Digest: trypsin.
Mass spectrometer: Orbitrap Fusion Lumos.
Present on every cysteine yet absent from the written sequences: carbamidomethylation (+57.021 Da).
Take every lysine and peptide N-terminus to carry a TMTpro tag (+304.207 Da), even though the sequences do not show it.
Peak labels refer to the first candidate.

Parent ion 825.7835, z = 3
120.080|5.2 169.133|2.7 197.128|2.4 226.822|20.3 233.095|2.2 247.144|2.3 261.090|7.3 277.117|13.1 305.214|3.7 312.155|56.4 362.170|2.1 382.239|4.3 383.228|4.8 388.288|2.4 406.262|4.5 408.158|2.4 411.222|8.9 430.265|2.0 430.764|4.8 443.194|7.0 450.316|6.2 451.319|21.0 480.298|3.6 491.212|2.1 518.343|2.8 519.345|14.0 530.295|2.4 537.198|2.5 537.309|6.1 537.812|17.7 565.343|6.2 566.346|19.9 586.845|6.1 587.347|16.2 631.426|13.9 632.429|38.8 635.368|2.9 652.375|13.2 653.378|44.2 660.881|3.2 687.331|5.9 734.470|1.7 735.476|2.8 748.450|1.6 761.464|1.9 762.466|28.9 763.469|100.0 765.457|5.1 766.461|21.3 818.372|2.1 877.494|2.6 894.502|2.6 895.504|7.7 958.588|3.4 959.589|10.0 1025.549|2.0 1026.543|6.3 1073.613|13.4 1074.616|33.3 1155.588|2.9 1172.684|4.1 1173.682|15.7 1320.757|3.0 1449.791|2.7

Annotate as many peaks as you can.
[(451.319, "y1"), (566.346, "y2"), (653.378, "y3"), (766.461, "y4"), (895.504, "y5"), (1026.543, "y6"), (1155.588, "y7"), (406.262, "b1"), (519.345, "b2"), (632.429, "b3"), (763.469, "b4"), (959.589, "b6"), (1074.616, "b7"), (1173.682, "b8"), (1320.757, "b9"), (1449.791, "b10"), (635.368, "y3-18"), (748.450, "y4-18"), (877.494, "y5-18"), (735.476, "a4"), (169.133, "int. PV-28"), (197.128, "int. PV"), (233.095, "int. EM-28"), (247.144, "int. VF"), (261.090, "int. EM"), (277.117, "int. FE"), (312.155, "int. PVD"), (362.170, "int. DVF"), (408.158, "int. FEM"), (411.222, "int. PVDV"), (443.194, "int. MPVD"), (491.212, "int. DVFE"), (537.198, "int. FEME"), (687.331, "int. PVDVFE"), (120.080, "F immonium"), (305.214, "whole tag")]

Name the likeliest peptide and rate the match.
TIIMPVDVFEMELSDK, very strong

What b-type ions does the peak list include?
b1, b2, b3, b4, b6, b7, b8, b9 and b10.

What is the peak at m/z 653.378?
mz=653.378; ion=y3; description=the last 3 residues (SDK), charge 1+

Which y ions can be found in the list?
y1, y2, y3, y4, y5, y6 and y7.